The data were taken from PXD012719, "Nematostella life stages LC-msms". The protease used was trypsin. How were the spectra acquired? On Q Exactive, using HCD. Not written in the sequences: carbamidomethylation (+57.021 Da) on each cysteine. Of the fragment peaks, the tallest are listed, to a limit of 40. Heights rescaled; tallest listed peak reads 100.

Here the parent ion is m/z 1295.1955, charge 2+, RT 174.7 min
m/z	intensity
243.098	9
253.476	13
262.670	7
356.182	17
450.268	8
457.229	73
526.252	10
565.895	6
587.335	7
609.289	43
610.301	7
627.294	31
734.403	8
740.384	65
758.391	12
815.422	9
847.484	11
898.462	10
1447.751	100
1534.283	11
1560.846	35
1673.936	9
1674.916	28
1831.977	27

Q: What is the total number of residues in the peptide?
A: Number of residues: 24.

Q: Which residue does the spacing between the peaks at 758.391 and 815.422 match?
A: The step is 57.031; glycine (G) has residue mass 57.021 and matches it.

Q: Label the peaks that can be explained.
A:
| m/z | ion |
|---|---|
| 243.098 | b2 |
| 356.182 | b3 |
| 450.268 | y4 |
| 457.229 | b4 |
| 526.252 | b5-H2O |
| 587.335 | y5 |
| 627.294 | b6-H2O |
| 734.403 | y6 |
| 740.384 | b7-H2O |
| 758.391 | b7 |
| 815.422 | b8 |
| 847.484 | y7 |
| 898.462 | b9-H2O |
| 1447.751 | y13 |
| 1560.846 | y14 |
| 1673.936 | y15 |
| 1831.977 | y17 |

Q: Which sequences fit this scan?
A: [+42.0106]-AELTSTLGTIIPTSLSDIFHGFVK (0.99)

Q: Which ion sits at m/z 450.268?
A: Ion y4 is the peak at m/z 450.268: the last 4 residues (GFVK), charge 1+.

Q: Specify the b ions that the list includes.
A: b2, b3, b4, b7 and b8.

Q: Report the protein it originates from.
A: Acetylserotonin O-methyltransferase (NEMVEDRAFT_v1g123672, A7SMG7), residues 2 to 25.

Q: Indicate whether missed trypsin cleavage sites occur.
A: No.